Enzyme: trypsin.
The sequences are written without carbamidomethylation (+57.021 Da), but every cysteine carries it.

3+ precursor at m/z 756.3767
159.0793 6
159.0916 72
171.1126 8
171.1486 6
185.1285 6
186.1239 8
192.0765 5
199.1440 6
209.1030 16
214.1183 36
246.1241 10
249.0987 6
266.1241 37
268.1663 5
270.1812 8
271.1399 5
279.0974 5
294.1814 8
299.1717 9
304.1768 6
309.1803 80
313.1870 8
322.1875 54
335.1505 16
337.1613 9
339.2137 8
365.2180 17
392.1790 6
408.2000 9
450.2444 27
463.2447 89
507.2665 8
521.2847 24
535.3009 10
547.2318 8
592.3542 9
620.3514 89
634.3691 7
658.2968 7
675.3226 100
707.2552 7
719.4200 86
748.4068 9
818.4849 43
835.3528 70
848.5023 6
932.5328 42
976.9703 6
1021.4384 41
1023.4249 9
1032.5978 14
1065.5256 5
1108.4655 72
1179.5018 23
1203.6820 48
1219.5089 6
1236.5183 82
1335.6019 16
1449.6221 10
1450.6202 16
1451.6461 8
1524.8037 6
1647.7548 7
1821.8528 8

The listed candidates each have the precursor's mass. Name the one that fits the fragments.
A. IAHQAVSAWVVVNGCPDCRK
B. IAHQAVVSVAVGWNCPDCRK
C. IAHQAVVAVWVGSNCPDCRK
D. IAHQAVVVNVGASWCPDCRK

Answer: D (IAHQAVVVNVGASWCPDCRK). Per candidate, the matched b and y ions number 9 for A, 10 for B, 11 for C and 18 for D.

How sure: very high
Ions assigned: y3 = 463.2447; y5 = 675.3226; y6 = 835.3528; y7 = 1021.4384; y8 = 1108.4655; y9 = 1179.5018; y10 = 1236.5183; y11 = 1335.6019; y12 = 1449.6221; y14 = 1647.7548; b2 = 185.1285; b3 = 322.1875; b4 = 450.2444; b5 = 521.2847; b6 = 620.3514; b7 = 719.4200; b8 = 818.4849; b9 = 932.5328; y5-NH3 = 658.2968; y10-NH3 = 1219.5089; b3-H2O = 304.1768; a6 = 592.3542; int AV = 171.1126; int VV-CO = 171.1486; int VN-CO = 186.1239; int VV = 199.1440; int AH = 209.1030; int VN = 214.1183; int HQ = 266.1241; int AVV = 270.1812; int NVG = 271.1399; int QAV = 299.1717; int VVN = 313.1870; int AHQ = 337.1613; int AHQA = 408.2000; immonium W = 159.0916; y12 13C = 1450.6202